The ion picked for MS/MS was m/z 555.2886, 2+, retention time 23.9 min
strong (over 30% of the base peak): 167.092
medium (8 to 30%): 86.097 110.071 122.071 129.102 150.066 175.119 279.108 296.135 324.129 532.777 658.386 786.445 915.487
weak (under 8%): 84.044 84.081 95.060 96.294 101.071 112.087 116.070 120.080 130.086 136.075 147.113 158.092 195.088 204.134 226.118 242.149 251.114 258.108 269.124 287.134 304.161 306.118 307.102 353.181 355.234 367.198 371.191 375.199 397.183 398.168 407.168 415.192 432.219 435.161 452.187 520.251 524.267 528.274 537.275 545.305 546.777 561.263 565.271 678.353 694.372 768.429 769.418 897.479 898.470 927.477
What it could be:
1. [Carbamidomethyl]-HEQLLQER - possible, 55%
2. H[Carbamidomethyl]EQLLQER - unlikely, 30%
Source protein: Glycerol-3-phosphate transporter (glpT, P08194) | Measured neutral mass: 1108.563 Da
Assignments (top candidate): immonium E-H2O at 84.044, immonium L/I at 86.097, immonium Q at 101.071, immonium H at 110.071, immonium R-NH3 at 112.087, y1-NH3 at 158.092, a1 at 167.092, y1 at 175.119, b1 at 195.088, internal QL at 242.149, internal EQ at 258.108, y2-NH3 at 287.134, a2 at 296.135, y2 at 304.161, b2-H2O at 306.118, b2 at 324.129, internal EQL-H2O at 353.181, internal QLL at 355.234, internal EQL at 371.191, y3-NH3 at 415.192, y3 at 432.219, b3-NH3 at 435.161, b3 at 452.187, y4-NH3 at 528.274, a4 at 537.275, y4 at 545.305, parent-NH3(2+) at 546.777, b4 at 565.271, y5 at 658.386, b5 at 678.353, y6-H2O at 768.429, y6-NH3 at 769.418, y6 at 786.445, y7-H2O at 897.479, y7 at 915.487

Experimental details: Species: Escherichia coli. Protein digestion was performed with trypsin. Fragmentation: HCD; instrument: Q Exactive.